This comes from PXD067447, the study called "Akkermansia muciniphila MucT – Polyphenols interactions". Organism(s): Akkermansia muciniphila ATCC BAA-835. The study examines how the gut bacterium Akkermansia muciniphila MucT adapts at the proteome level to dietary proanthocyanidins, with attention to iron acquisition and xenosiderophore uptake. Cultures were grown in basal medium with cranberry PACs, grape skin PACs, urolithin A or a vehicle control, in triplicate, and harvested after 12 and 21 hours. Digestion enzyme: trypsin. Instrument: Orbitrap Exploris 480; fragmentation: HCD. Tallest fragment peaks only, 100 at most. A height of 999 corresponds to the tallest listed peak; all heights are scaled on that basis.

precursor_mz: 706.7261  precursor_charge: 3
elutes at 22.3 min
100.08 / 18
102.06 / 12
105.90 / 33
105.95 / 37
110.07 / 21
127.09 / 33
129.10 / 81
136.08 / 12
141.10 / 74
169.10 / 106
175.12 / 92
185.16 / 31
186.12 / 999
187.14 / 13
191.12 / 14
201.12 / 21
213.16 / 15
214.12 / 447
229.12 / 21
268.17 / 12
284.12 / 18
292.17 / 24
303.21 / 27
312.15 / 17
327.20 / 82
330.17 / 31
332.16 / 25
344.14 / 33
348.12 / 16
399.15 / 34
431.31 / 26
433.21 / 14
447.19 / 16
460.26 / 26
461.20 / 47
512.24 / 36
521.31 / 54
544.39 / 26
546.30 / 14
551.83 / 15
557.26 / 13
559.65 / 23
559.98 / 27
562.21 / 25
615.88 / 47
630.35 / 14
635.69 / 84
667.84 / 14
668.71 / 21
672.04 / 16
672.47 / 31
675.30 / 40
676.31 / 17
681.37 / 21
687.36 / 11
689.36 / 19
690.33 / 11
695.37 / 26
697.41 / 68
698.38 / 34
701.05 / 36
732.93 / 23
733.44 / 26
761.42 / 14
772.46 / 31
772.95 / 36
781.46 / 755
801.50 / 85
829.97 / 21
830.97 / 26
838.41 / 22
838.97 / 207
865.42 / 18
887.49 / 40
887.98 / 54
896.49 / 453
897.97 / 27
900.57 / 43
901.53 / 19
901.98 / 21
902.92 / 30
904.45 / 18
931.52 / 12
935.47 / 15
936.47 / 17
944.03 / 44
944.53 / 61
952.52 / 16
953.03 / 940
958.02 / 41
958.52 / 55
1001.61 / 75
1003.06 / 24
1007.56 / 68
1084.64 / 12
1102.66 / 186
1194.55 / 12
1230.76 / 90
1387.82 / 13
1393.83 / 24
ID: NVIDDPAYKTTVEQLKKR [0.99]
PTMs: none; Elemental formula: C93H156N26O30; Monoisotopic mass: 2117.1481 Da; Mass error: +4.0 ppm; Intensity explained: 80%; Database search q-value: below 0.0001; Protein: Sulfatase (Amuc_1074, B2UR15); Residues: 506-523; Precursor neutral mass: 2117.156 Da
Annotated peaks:
175.12 → y1
303.21 → y2
431.31 → y3
544.39 → y4
801.50 → y6
900.57 → y7
1001.61 → y8
1102.66 → y9
551.83 → y9++
1230.76 → y10
615.88 → y10++
697.41 → y11++
732.93 → y12++
781.46 → y13++
838.97 → y14++
896.49 → y15++
953.03 → y16++
635.69 → y16+++
668.71 → y17+++
214.12 → b2
327.20 → b3
557.26 → b5
1084.64 → y9-H2O
772.46 → y13-H2O++
772.95 → y13-NH3++
829.97 → y14-H2O++
887.49 → y15-H2O++
887.98 → y15-NH3++
186.12 → a2
701.05 → precursor-NH3+++
141.10 → internal PA-CO
169.10 → internal PA
185.16 → internal VI-CO
201.12 → internal TV
213.16 → internal VI
229.12 → internal ID
284.12 → internal DPA
292.17 → internal YK
312.15 → internal TVE-H2O
330.17 → internal TVE
332.16 → internal PAY
344.14 → internal IDD
399.15 → internal DDPA
447.19 → internal DPAY
460.26 → internal PAYK
102.06 → immonium E
136.08 → immonium Y
733.44 → y12++ M+1